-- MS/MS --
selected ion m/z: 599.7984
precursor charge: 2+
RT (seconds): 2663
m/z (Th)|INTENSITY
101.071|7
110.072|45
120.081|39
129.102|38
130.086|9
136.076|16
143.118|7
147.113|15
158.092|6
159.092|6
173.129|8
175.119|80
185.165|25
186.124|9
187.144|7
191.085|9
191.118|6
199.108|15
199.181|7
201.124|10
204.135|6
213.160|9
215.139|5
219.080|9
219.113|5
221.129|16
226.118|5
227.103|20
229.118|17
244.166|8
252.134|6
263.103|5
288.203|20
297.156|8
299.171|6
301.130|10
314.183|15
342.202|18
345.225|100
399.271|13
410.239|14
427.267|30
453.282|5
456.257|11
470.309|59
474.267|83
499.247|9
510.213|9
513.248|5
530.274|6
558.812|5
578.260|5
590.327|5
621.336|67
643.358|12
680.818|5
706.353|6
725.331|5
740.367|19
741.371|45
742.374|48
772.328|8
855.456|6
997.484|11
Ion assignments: 101.071 = immonium Q, 120.081 = immonium F, 158.092 = y1-NH3, 175.119 = y1, 186.124 = b2, 288.203 = y2, 297.156 = b3-NH3, 299.171 = internal GQL, 314.183 = b3, 345.225 = y3, 399.271 = a4, 410.239 = b4-NH3, 427.267 = b4, 456.257 = y4-H2O, 474.267 = y4, 578.260 = b5, 621.336 = y5, 725.331 = b6, 772.328 = y6
Peptide matches:
- KGQLC[+47.9847]FEGLR - 90%
Mods: trioxidation on C5 | Molecular formula: C50H83N15O17S | Calculated mass: 1197.5812 Da | Precursor error: +0.9 ppm | Bond coverage: 8 of 9 | Protein: Plectin (Plec, Q9QXS1) | Location: 3113-3122

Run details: organism=Mus musculus. Experimental condition: strain: T. gondii ME49 expressing GFP and luciferase; material: bone marrow-derived dendritic cells; treatment: Toxoplasma gondii infection; time: 2 h post-infection. For digestion, trypsin was used. Mass spectrometer: Q Exactive HF. Fragmentation method: HCD.